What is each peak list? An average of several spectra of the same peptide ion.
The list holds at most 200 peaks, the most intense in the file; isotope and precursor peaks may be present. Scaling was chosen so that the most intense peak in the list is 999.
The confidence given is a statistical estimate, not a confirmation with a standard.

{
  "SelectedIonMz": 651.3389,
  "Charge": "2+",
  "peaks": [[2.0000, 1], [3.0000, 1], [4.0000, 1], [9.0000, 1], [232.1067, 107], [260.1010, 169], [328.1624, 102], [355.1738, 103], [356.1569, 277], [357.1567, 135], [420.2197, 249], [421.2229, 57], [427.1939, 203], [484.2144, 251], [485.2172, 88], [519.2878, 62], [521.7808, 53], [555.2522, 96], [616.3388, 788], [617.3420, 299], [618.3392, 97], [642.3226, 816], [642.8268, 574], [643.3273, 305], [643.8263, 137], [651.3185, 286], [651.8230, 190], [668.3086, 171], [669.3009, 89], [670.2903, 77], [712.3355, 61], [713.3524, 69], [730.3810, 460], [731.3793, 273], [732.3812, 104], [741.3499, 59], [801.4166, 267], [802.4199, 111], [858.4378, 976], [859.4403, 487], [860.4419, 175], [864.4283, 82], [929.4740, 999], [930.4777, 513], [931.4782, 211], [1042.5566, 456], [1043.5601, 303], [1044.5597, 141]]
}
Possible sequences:
1. QMIAGANPVC[+57.0215]IK - 99%
PTMs: carbamidomethylation on C10
Monoisotopic mass: 1300.6632 Da
Share of listed intensity explained: 93%
Stretches of unproven order: Q1-M2, C10-K12
Peak assignments:
232.1067,a2
260.1010,b2
355.1738,b3-H2O
356.1569,b3-NH3
357.1567,PVC[+57.0215] internal
420.2197,y3
421.2229,y3 13C
427.1939,b4-NH3
484.2144,b5-NH3
485.2172,b5-NH3 13C
519.2878,y4
521.7808,y10²⁺
555.2522,b6-NH3
616.3388,y5
617.3420,y5 13C
618.3392,y5 13C2
642.3226,parent-H2O²⁺
642.8268,parent-H2O²⁺ 13C
643.3273,parent-H2O²⁺ 13C2
643.8263,parent-H2O²⁺ 13C3
668.3086,b7-H2O
669.3009,b7-H2O 13C
713.3524,y6-NH3
730.3810,y6
731.3793,y6 13C
732.3812,y6 13C2
801.4166,y7
802.4199,y7 13C
858.4378,y8
859.4403,y8 13C
860.4419,y8 13C2
864.4283,b9-H2O
929.4740,y9
930.4777,y9 13C
931.4782,y9 13C2
1042.5566,y10
1043.5601,y10 13C
1044.5597,y10 13C2

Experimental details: Organism: Zea mays. The experiment used CID for fragmentation.